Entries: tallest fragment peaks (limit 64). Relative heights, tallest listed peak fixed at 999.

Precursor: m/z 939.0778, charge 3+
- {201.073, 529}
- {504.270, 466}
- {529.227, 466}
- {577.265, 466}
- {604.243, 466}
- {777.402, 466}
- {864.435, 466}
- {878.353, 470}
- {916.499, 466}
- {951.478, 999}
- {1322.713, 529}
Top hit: LADNDSDGSPM[Oxidation]DSDGEELSSSISEWR (weak)
Explained peaks:
  529.227 b(5)
  577.265 y(4)
  777.402 y(6)
  864.435 y(7)

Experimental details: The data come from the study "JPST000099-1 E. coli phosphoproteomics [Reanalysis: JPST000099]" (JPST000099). The biological material was derived from Escherichia coli. Recorded for this sample: extract: phosphopeptide enrichment. Digested with trypsin. Recorded on TripleTOF 5600.